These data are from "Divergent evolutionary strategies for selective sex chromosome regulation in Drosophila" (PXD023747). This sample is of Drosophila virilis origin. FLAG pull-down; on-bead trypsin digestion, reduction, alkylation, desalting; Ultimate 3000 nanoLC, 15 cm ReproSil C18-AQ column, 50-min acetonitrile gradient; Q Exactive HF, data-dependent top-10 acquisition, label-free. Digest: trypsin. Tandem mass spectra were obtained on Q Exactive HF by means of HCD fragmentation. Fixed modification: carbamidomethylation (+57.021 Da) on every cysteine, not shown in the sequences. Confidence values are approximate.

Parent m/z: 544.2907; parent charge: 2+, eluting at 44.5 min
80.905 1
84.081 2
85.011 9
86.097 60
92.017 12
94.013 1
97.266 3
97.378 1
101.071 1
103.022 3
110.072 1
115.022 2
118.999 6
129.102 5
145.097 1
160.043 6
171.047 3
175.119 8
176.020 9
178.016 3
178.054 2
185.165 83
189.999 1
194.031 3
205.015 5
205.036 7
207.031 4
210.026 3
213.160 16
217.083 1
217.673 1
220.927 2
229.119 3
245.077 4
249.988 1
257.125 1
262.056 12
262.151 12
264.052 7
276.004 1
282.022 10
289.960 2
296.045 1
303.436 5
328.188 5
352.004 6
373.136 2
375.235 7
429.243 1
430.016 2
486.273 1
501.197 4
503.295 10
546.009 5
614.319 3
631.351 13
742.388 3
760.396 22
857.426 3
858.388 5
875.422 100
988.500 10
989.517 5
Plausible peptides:
* VIDEQQISR: 0.99
Monoisotopic mass: 1086.5669 Da
Share of listed intensity explained: 69%
Source protein: DNA helicase (Dvir\GJ10883, B4M466)
Observed mass: 1086.567 Da
Residues whose order the peaks leave open: none
Fragment annotation: y1+ +R = 175.12, y2+ +S = 262.15, y3+ +I = 375.24, y4+ +Q = 503.30, y5+ +Q = 631.35, y6+ +E = 760.40, y7+ +D = 875.42, y8+ +I = 988.50, b2+ +VI = 213.16, b3+ +D = 328.19, y6-H2O+ = 742.39, y7-NH3+ = 858.39, a2+ = 185.17, internal DE-CO = 217.08, internal ID = 229.12, internal DE = 245.08, internal QQ = 257.13, internal DEQ = 373.14, internal DEQQ = 501.20, immonium L/I = 86.10, immonium Q = 101.07